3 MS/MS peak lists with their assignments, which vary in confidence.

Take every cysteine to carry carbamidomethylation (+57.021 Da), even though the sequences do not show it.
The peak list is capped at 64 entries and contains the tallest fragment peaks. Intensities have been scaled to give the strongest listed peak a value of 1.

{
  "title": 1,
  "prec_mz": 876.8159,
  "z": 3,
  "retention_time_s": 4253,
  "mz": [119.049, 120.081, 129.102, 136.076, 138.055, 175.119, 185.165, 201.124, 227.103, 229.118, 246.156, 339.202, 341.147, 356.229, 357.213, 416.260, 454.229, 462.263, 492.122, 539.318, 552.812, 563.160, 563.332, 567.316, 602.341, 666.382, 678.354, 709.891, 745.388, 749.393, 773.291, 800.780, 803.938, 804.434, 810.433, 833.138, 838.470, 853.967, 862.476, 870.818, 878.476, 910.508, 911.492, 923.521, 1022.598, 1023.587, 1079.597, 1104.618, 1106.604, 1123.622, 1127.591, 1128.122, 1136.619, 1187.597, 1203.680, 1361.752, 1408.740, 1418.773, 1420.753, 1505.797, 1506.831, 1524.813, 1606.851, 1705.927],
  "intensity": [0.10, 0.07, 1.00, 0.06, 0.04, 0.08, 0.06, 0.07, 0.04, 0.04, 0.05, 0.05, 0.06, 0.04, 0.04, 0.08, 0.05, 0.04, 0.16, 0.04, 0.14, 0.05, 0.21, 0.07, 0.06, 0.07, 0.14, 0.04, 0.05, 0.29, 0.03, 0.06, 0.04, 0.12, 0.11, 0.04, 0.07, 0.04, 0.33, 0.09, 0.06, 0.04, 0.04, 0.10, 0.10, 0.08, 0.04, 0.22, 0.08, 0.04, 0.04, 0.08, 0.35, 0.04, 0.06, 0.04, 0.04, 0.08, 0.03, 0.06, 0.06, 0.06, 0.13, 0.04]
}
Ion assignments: 175.119 -> y1, 246.156 -> y2, 416.260 -> y4, 563.332 -> y5, 678.354 -> y6, 749.393 -> y7, 862.476 -> y8, 1505.797 -> y14, 1705.927 -> y16, 1136.619 -> y21++, 800.780 -> y22+++, 838.470 -> y23+++, 229.118 -> b2, 357.213 -> b3, 810.433 -> b7, 923.521 -> b8, 462.263 -> b8++, 1123.622 -> b10, 339.202 -> b3-H2O, 1106.604 -> b10-NH3, 201.124 -> a2, 870.818 -> prec-H2O+++, 341.147 -> internal PQN(+0.98), 454.229 -> internal PQN(+0.98)L, 567.316 -> internal PQN(+0.98)LL, 120.081 -> imm. F
Leading candidate: DLKPQN(+0.98)LLISDTGELKLADFGLAR (confidence 60%); else DLKPQ(+0.98)NLLISDTGELKLADFGLAR (confidence 40%)
From protein: Cyclin-dependent kinase 14 (CDK14, O94921); Residues: 256-279; Precursor neutral mass: 2627.426 Da

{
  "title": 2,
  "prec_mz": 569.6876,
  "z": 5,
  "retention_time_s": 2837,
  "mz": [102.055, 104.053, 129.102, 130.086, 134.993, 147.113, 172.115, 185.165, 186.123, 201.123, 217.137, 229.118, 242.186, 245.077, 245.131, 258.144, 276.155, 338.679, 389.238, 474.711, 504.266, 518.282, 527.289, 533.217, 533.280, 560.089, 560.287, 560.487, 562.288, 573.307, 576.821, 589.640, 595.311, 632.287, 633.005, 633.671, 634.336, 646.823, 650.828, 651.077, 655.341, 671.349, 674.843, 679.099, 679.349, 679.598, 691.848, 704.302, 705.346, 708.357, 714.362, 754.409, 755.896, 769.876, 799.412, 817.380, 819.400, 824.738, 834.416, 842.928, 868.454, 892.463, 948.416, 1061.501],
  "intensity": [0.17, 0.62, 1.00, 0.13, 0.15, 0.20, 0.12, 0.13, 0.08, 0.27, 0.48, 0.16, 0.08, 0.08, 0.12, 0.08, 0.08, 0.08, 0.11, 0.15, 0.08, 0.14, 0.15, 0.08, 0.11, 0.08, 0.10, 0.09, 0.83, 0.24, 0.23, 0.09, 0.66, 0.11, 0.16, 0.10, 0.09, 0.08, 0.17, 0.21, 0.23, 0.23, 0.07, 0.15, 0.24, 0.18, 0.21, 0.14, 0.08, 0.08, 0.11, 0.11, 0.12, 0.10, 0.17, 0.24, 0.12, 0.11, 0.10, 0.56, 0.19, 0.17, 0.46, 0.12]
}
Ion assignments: 147.113 -> y1, 276.155 -> y2, 389.238 -> y3, 518.282 -> y4, 655.341 -> y5, 754.409 -> y6, 868.454 -> y7, 527.289 -> y9++, 576.821 -> y10++, 634.336 -> y11++, 691.848 -> y12++, 755.896 -> y13++, 504.266 -> y13+++, 799.412 -> y14++, 533.280 -> y14+++, 842.928 -> y15++, 562.288 -> y15+++, 892.463 -> y16++, 595.311 -> y16+++, 633.005 -> y17+++, 671.349 -> y18+++, 714.362 -> y19+++, 824.738 -> y22+++, 245.131 -> b2, 573.307 -> b5, 948.416 -> b8, 474.711 -> b8++, 1061.501 -> b9, 819.400 -> b22+++, 129.102 -> y1-H2O, 130.086 -> y1-NH3, 258.144 -> y2-H2O, 834.416 -> y15-NH3++, 217.137 -> a2, 186.123 -> internal GK, 201.123 -> internal DL-CO, 229.118 -> internal DL, 242.186 -> internal LK, 245.077 -> internal ED, 102.055 -> imm. E, 104.053 -> imm. M
Leading candidate: MLKAEMEDLVSSKDDVGKNVHELEK (confidence 99%)
Modifications: none; Theoretical neutral mass: 2843.4045 Da; Precursor mass error: -1.0 ppm; Explained intensity: 77%; From protein: Myosin-11 (MYH11, P35749); Residues: 1508-1532; Precursor neutral mass: 2843.402 Da; Stretches of unproven order: M1-L2, A4-E5, G17-K18

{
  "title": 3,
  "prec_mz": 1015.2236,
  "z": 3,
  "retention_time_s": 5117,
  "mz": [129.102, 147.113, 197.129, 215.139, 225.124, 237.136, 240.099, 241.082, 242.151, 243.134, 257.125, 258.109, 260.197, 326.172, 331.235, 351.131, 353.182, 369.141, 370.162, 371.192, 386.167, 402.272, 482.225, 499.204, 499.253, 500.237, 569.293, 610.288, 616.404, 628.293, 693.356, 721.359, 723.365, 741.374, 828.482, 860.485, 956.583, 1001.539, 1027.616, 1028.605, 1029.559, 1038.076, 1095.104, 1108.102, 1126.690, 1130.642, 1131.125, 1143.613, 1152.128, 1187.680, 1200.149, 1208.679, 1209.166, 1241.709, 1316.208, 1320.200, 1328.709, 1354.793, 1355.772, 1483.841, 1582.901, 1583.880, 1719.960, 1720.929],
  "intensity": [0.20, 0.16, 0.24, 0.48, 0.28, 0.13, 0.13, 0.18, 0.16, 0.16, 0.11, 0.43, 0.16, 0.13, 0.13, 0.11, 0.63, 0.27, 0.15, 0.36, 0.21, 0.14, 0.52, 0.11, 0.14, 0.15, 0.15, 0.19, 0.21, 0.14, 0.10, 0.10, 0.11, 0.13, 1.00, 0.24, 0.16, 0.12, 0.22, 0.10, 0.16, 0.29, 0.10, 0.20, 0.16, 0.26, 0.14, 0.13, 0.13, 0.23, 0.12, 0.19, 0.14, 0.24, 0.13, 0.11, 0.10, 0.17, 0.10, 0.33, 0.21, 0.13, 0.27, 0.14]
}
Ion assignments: 147.113 -> y1, 260.197 -> y2, 331.235 -> y3, 402.272 -> y4, 616.404 -> y6, 828.482 -> y8, 956.583 -> y9, 1027.616 -> y10, 1126.690 -> y11, 1241.709 -> y12, 1354.793 -> y13, 1483.841 -> y14, 1582.901 -> y15, 1719.960 -> y16, 860.485 -> y16++, 1038.076 -> y19++, 1152.128 -> y21++, 1208.679 -> y22++, 243.134 -> b2, 371.192 -> b3, 500.237 -> b4, 628.293 -> b5, 741.374 -> b6, 129.102 -> y1-H2O, 1029.559 -> y19-NH3++, 1108.102 -> y20-NH3++, 1143.613 -> y21-NH3++, 1328.709 -> y24-NH3++, 225.124 -> b2-H2O, 353.182 -> b3-H2O, 482.225 -> b4-H2O, 610.288 -> b5-H2O, 723.365 -> b6-H2O, 215.139 -> a2, 237.136 -> internal VH, 240.099 -> internal QE-H2O, 242.151 -> internal LQ, 257.125 -> internal QQ, 258.109 -> internal QE, 326.172 -> internal PDL, 386.167 -> internal QEQ, 499.253 -> internal LQEQ, 569.293 -> internal PDLTAA
Leading candidate: ELQEQLAR(+0.98)QQVHVELDVAKPDLTAALK (confidence 85%); else ELQEQLARQ(+0.98)QVHVELDVAKPDLTAALK (confidence 5%)
Modifications: citrullination on R8; Theoretical neutral mass: 3042.6350 Da; Precursor mass error: +4.6 ppm; Explained intensity: 76%; From protein: Glial fibrillary acidic protein (GFAP, P14136); Residues: 210-236; Precursor neutral mass: 3042.649 Da; Stretches of unproven order: E1-L2, A7-R8, Q9-V11, P20-D21, L22-T23

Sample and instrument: Organism: Homo sapiens. Proteolytic enzyme: trypsin. The experiment used HCD for fragmentation.